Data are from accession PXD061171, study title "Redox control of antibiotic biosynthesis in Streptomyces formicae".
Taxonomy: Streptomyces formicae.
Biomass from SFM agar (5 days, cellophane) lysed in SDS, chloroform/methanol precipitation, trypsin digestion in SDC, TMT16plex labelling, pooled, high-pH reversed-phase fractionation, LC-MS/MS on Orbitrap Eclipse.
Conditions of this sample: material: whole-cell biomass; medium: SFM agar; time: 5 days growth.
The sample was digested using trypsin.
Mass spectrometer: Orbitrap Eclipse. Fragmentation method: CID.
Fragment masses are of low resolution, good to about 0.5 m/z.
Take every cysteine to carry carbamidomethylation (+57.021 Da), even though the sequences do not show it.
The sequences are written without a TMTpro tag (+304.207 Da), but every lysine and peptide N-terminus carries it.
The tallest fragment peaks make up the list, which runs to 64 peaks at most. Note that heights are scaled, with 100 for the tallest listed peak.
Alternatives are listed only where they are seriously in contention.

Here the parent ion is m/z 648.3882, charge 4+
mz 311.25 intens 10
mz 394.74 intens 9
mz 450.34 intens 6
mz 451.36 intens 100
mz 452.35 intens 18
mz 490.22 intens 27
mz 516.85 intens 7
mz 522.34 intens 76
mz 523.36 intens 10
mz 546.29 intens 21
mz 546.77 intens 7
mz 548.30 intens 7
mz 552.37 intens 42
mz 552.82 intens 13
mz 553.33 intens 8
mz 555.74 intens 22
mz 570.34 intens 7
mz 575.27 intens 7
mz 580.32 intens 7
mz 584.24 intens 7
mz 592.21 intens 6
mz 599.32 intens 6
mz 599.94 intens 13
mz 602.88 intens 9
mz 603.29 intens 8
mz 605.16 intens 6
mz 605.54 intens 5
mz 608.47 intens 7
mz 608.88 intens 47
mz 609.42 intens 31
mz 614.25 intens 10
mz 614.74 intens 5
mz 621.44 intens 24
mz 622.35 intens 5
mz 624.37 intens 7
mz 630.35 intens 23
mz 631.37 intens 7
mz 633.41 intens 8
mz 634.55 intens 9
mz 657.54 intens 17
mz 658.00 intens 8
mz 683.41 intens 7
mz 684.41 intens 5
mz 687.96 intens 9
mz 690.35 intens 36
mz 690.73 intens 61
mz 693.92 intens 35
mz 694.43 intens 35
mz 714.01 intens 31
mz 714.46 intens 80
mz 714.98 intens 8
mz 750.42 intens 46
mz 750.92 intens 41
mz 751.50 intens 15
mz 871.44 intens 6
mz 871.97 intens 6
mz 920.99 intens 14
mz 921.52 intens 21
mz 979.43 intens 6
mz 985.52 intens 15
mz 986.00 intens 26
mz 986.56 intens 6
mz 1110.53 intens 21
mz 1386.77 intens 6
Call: TAVLVEDAIAVLQNVEVAK (probable)
Molecular formula: C104[13C]14H202N24[15N]4O35; Calculated monoisotopic mass: 2589.5238 Da; Mass error: -0.1 ppm; Bonds covered: 11 of 18; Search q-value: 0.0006; Measured neutral mass: 2589.524 Da; Cleavage: one end was not made by the enzyme; Order not shown by the fragments: T1-V5, E6-D7, A10-V11, Q13-N14
Peak identities:
mz 311.25 intens 10 <y3²⁺>
mz 394.74 intens 9 <b5²⁺>
mz 450.34 intens 6 <?>
mz 451.36 intens 100 <y1>
mz 452.35 intens 18 <y1 iso1>
mz 490.22 intens 27 <?>
mz 516.85 intens 7 <b7²⁺>
mz 522.34 intens 76 <y2>
mz 523.36 intens 10 <y2 iso1>
mz 546.29 intens 21 <y7²⁺>
mz 546.77 intens 7 <?>
mz 548.30 intens 7 <a3>
mz 552.37 intens 42 <b8²⁺>
mz 552.82 intens 13 <?>
mz 553.33 intens 8 <?>
mz 555.74 intens 22 <?>
mz 570.34 intens 7 <?>
mz 575.27 intens 7 <?>
mz 580.32 intens 7 <?>
mz 584.24 intens 7 <?>
mz 592.21 intens 6 <?>
mz 599.32 intens 6 <?>
mz 599.94 intens 13 <b9-H2O²⁺>
mz 602.88 intens 9 <y8²⁺>
mz 603.29 intens 8 <?>
mz 605.16 intens 6 <?>
mz 605.54 intens 5 <?>
mz 608.47 intens 7 <?>
mz 608.88 intens 47 <b9²⁺>
mz 609.42 intens 31 <?>
mz 614.25 intens 10 <?>
mz 614.74 intens 5 <?>
mz 621.44 intens 24 <y3>
mz 622.35 intens 5 <y3 iso1>
mz 624.37 intens 7 <?>
mz 630.35 intens 23 <?>
mz 631.37 intens 7 <?>
mz 633.41 intens 8 <?>
mz 634.55 intens 9 <?>
mz 657.54 intens 17 <?>
mz 658.00 intens 8 <?>
mz 683.41 intens 7 <?>
mz 684.41 intens 5 <?>
mz 687.96 intens 9 <y10²⁺>
mz 690.35 intens 36 <?>
mz 690.73 intens 61 <?>
mz 693.92 intens 35 <b11²⁺>
mz 694.43 intens 35 <?>
mz 714.01 intens 31 <?>
mz 714.46 intens 80 <?>
mz 714.98 intens 8 <?>
mz 750.42 intens 46 <?>
mz 750.92 intens 41 <b12²⁺>
mz 751.50 intens 15 <?>
mz 871.44 intens 6 <b14²⁺>
mz 871.97 intens 6 <?>
mz 920.99 intens 14 <?>
mz 921.52 intens 21 <b15²⁺>
mz 979.43 intens 6 <?>
mz 985.52 intens 15 <?>
mz 986.00 intens 26 <b16²⁺>
mz 986.56 intens 6 <?>
mz 1110.53 intens 21 <?>
mz 1386.77 intens 6 <b11>